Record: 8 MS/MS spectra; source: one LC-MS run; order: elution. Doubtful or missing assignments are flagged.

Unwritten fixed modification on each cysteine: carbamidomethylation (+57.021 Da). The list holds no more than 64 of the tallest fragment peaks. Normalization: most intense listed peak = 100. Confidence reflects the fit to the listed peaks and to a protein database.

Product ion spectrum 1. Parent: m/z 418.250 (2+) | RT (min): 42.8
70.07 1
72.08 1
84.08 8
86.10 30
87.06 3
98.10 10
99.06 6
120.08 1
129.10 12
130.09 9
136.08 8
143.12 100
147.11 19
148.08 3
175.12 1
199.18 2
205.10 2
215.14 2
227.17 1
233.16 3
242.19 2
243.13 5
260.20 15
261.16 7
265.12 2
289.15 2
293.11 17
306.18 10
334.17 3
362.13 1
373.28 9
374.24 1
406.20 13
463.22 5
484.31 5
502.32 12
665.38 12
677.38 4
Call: FVSELLK
Reliability: moderate
Other candidates: none
Peak identities: 86.10: immonium L/I, 147.11: y1, 260.20: y2, 502.32: y4, 129.10: y1-18, 306.18: a3, 130.09: y1-17, 373.28: y3, 84.08: immonium K-17, 463.22: b4, 484.31: y4-18, 334.17: b3, 242.19: y2-18, 120.08: immonium F, 72.08: immonium V

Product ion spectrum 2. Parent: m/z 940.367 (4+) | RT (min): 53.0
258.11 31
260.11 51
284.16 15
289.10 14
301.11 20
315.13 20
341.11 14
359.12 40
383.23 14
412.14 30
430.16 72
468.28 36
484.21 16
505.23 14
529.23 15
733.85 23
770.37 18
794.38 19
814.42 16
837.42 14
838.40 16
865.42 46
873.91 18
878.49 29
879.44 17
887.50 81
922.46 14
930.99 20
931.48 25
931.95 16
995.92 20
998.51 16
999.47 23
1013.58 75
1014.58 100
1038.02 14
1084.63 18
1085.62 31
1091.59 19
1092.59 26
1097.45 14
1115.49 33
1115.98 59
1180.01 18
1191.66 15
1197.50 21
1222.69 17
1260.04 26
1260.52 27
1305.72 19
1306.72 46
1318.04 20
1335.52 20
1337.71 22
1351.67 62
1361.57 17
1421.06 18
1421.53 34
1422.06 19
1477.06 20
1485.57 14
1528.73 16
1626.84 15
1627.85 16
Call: unassigned

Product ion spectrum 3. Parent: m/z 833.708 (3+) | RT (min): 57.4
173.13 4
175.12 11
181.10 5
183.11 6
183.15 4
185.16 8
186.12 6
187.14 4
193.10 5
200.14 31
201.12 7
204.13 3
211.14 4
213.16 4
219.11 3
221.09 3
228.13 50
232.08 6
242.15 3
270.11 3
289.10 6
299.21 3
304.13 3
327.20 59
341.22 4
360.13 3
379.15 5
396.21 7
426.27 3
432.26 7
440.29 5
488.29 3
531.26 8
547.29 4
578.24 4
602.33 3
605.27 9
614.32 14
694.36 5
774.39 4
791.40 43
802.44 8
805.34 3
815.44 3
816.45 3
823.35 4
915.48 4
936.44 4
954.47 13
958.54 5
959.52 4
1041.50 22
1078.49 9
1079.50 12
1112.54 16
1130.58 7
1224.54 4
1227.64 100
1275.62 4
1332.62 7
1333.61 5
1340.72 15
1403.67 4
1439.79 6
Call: no peptide assigned

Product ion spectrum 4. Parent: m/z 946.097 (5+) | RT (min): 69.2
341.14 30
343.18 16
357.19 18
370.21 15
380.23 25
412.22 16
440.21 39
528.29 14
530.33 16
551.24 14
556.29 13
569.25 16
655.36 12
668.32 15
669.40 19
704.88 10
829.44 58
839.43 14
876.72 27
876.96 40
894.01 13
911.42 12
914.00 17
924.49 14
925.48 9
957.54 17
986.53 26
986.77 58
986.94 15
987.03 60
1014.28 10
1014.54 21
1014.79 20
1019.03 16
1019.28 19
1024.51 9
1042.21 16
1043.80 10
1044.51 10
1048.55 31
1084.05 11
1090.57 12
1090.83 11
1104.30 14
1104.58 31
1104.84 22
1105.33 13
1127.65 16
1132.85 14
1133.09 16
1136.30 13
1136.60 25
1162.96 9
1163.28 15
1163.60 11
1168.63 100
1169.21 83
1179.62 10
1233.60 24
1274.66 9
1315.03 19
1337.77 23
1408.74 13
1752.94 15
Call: no peptide assigned

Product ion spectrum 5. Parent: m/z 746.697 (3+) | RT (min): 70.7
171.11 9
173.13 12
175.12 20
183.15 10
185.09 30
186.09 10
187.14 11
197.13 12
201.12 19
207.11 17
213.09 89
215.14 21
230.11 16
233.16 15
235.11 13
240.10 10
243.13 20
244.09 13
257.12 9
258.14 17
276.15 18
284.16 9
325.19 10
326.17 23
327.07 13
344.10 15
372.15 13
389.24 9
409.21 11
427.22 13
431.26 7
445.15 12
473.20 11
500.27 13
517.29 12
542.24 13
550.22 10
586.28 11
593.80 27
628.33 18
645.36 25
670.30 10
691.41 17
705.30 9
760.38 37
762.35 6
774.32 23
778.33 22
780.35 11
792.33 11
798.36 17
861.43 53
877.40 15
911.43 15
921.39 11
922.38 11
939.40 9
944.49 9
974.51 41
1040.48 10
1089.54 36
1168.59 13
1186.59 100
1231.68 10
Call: no peptide assigned

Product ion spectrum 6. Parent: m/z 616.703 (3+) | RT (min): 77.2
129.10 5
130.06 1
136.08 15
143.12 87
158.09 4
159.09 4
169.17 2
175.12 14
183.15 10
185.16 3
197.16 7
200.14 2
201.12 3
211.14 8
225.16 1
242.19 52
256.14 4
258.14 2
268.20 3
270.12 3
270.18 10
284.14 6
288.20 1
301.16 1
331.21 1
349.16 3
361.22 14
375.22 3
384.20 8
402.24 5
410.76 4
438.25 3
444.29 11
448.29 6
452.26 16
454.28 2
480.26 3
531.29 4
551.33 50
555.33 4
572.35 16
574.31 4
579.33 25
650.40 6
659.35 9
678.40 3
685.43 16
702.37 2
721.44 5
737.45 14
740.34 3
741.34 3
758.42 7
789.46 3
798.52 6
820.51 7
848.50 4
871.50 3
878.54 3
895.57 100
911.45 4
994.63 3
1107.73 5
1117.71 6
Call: no confident match

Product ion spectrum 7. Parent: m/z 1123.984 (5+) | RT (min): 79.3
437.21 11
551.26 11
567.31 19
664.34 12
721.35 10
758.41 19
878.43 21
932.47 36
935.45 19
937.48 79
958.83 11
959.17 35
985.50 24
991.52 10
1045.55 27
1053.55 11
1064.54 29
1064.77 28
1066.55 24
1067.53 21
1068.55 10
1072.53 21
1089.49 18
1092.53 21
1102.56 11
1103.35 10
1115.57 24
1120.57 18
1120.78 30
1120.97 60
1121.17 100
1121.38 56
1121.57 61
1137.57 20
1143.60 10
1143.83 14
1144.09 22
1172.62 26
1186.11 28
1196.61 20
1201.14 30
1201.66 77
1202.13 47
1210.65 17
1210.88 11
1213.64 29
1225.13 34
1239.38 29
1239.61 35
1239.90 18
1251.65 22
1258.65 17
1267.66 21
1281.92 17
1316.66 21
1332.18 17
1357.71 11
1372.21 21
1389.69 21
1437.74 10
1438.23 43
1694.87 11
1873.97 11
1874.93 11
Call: no peptide assigned

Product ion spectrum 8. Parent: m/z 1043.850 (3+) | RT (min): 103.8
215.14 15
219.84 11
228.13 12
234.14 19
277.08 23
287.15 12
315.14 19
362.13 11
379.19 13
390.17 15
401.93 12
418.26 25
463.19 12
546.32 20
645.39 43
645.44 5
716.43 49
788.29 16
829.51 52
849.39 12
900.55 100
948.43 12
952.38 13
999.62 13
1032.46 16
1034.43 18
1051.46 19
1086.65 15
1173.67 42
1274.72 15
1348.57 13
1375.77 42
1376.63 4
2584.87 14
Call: no confident match

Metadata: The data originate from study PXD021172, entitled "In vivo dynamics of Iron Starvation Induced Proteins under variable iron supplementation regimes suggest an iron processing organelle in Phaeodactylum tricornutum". Origin (species): Phaeodactylum tricornutum. The sample: material: cells. Proteolytic enzyme: trypsin. Tandem mass spectra were obtained on Q Exactive Plus.